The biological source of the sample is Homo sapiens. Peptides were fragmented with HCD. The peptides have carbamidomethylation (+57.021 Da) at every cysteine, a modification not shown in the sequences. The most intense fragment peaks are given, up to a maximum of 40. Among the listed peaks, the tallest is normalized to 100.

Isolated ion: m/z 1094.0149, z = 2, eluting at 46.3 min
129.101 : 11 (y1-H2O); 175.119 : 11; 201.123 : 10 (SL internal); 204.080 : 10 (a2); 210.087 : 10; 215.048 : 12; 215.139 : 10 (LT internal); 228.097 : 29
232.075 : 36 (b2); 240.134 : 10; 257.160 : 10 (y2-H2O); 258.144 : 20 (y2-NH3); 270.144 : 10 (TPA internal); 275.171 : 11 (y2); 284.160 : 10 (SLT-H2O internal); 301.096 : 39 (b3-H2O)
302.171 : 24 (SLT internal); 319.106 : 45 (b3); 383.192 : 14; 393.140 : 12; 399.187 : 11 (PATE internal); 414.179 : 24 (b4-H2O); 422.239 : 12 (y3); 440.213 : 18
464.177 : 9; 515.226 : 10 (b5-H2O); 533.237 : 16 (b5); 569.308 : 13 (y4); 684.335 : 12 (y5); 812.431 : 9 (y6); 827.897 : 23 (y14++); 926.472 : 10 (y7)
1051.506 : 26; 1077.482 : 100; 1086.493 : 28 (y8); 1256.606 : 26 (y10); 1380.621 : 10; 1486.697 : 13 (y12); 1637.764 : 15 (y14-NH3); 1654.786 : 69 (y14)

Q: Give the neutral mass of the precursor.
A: Computed: 2186.015 Da. Method: (m/z − 1.00728) × 2.

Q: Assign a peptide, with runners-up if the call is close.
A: ACSLTPATEGLCNKDFFQK (99%)

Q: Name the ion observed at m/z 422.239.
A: At m/z 422.239: y3, corresponding to the last 3 residues (FQK), charge 1+.